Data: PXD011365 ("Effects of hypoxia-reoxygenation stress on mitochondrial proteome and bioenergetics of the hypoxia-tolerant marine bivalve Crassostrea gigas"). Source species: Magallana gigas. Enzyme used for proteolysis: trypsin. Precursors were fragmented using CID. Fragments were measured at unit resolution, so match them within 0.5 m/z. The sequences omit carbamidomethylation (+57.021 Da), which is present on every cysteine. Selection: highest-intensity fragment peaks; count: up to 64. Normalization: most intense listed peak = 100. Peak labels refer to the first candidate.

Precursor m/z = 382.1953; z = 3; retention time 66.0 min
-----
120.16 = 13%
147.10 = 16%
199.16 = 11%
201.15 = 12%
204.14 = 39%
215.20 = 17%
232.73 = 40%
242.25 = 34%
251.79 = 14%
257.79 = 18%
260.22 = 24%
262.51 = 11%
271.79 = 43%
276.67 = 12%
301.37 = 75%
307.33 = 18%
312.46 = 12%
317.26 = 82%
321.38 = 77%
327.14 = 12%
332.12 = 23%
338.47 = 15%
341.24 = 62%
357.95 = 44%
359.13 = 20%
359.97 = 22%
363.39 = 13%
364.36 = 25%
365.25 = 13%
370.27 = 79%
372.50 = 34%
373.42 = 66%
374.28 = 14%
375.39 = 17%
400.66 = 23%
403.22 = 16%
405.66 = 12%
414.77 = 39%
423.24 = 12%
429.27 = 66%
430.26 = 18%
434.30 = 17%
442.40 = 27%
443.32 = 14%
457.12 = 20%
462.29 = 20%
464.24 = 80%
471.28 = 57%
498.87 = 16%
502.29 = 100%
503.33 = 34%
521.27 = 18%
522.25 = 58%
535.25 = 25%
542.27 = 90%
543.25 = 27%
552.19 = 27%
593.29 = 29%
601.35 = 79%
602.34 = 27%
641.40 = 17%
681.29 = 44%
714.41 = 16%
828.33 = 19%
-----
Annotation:
147.10 y1 +K
204.14 y2 +G
317.26 y3 +L
464.24 y4 +F
232.73 y4^2
593.29 y5 +E
260.22 b2 +KM
423.24 b3 +Y
552.19 b4 +E
276.67 b4^2
681.29 b5 +E
341.24 b5^2
828.33 b6 +F
414.77 b6^2
471.28 b7^2 +L
332.12 b5-H2O^2
405.66 b6-H2O^2
462.29 b7-H2O^2
120.16 immonium F
Top hit: KMYEEFLGK (confidence 99%)
Modifications: none
Elemental formula: C53H81N11O15S
Matched intensity: 31%
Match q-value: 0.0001